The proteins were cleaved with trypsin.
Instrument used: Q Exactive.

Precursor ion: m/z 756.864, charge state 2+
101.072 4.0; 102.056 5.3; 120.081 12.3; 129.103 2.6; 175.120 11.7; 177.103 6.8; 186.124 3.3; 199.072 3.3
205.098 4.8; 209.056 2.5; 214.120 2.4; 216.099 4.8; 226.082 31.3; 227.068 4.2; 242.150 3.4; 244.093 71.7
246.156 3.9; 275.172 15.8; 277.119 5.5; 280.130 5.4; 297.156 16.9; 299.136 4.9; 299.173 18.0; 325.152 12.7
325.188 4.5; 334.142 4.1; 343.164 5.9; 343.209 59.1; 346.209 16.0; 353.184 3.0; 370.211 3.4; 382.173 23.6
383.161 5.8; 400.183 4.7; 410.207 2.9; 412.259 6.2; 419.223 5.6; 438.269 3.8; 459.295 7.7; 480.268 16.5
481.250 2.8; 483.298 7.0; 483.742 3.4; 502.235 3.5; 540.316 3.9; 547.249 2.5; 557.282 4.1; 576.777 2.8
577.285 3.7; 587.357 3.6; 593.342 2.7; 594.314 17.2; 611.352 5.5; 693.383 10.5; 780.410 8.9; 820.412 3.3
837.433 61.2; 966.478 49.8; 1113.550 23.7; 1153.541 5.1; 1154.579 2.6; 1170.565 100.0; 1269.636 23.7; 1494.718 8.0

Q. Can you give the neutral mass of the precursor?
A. Evaluating 2 × (m/z − 1.00728) gives 1511.713 Da.

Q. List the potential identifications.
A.
  ENVGFEGSVNHPAR: very high

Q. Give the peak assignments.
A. 102.056 a1 | 120.081 imm F | 175.120 y1 | 177.103 internal GF-CO | 186.124 internal NV-CO | 205.098 internal GF | 214.120 internal NV | 216.099 a2 | 226.082 b2-H2O | 227.068 b2-NH3 | 244.093 b2 | 246.156 y2 | 277.119 internal FE | 325.152 b3-H2O | 334.142 internal GFE | 343.164 b3 | 343.209 y3 | 382.173 b4-H2O | 383.161 b4-NH3 | 400.183 b4 | 419.223 y8(2+) | 480.268 y4 | 483.742 y9(2+) | 547.249 b5 | 557.282 y10(2+) | 576.777 y11-H2O(2+) | 577.285 y5-NH3 | 594.314 y5 | 693.383 y6 | 780.410 y7 | 820.412 y8-NH3 | 837.433 y8 | 966.478 y9 | 1113.550 y10 | 1153.541 y11-NH3 | 1170.565 y11 | 1269.636 y12

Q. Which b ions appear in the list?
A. b2, b3, b4 and b5.